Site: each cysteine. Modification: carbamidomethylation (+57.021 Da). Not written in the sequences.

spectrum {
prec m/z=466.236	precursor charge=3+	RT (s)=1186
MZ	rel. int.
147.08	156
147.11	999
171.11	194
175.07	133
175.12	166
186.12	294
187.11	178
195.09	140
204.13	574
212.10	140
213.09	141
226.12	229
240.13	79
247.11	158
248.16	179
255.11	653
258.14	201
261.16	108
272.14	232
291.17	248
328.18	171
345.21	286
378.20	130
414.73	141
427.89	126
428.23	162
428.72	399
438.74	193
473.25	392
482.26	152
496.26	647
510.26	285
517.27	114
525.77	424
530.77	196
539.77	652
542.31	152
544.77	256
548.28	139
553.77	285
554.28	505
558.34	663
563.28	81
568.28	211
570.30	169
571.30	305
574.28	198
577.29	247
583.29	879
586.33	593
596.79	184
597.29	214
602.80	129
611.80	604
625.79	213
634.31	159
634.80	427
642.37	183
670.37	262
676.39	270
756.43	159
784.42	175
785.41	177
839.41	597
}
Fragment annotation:
| m/z | ion |
|---|---|
| 147.11 | y1 |
| 204.13 | y2 |
| 291.17 | y3 |
| 378.20 | y4 |
| 563.28 | y12++ |
| 427.89 | y13+++ |
| 272.14 | b2 |
| 328.18 | b6++ |
| 428.72 | b9++ |
| 510.26 | b10++ |
| 553.77 | b11++ |
| 597.29 | b12++ |
| 625.79 | b13++ |
| 186.12 | y2-H2O |
| 187.11 | y2-NH3 |
| 554.28 | y12-H2O++ |
| 255.11 | b2-NH3 |
| 839.41 | b9-NH3 |
| 544.77 | b11-H2O++ |
| 428.23 | y13+++ isotope |
Assignment: DRLGGRSGGYSSGK [0.99]
Mods: none; Calculated monoisotopic mass: 1395.6855 Da; Explained intensity: 36%; Backbone bonds with an ion: 8 of 13; Precursor neutral mass: 1395.686 Da; Residues whose order the peaks leave open: L3-R6, S7-G9

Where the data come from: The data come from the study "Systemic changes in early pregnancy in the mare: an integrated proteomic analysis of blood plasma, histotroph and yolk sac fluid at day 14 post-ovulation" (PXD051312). Species sampled: Equus caballus. The protease here was trypsin. Fragmentation = HCD.